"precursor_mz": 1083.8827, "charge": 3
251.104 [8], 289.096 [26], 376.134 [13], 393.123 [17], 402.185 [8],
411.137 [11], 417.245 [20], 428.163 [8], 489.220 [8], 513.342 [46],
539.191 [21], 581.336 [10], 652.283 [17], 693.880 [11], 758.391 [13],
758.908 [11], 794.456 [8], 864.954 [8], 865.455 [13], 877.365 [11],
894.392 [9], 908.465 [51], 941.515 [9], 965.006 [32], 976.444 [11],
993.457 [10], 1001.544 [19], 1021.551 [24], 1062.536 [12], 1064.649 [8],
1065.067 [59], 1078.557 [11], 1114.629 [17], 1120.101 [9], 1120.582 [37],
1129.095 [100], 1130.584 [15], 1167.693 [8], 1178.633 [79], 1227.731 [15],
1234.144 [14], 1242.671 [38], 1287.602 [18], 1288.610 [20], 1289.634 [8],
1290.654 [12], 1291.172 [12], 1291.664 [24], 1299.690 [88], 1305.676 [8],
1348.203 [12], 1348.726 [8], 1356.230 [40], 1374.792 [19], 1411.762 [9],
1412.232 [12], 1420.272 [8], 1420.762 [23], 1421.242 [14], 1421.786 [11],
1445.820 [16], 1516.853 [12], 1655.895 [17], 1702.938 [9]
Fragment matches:
mz,ion
251.104,b2
289.096,internal C(+57.02)Q
393.123,b3-H2O
402.185,internal C(+57.02)QL
411.137,b3
417.245,y3
539.191,b4
652.283,b5
693.880,y12++
758.391,y13++
864.954,y15++
865.455,y15++ isotope
877.365,b7-NH3
894.392,b7
908.465,y16++
965.006,y17++
976.444,b8-NH3
993.457,b8
1021.551,y18++
1065.067,y19++
1120.101,y20-H2O++
1120.582,y20-NH3++
1129.095,y20++
1178.633,y21++
1234.144,y22-NH3++
1242.671,y22++
1290.654,y23-H2O++
1291.172,y23-NH3++
1291.664,y23-NH3++ isotope
1299.690,y11
1356.230,y24++
1411.762,y25-NH3++
1420.272,y25++
1420.762,y25++ isotope
Possible sequences:
1) YSC(+57.02)QLNQVQSLISNVESQLAEIRGDLER [99%]
Molecular formula: C136H225N41O49S
Calculated monoisotopic mass: 3248.6096 Da
Precursor mass error: +5.1 ppm
Explained intensity: 69%
Measured neutral mass: 3248.626 Da
Order not fixed by the main ion series: Y1-S2, N14-V15, Q18-D25, L26-R28

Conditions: Species in the dataset: Homo sapiens and Mus musculus. Enzyme: trypsin. The mass spectrometer was Q Exactive.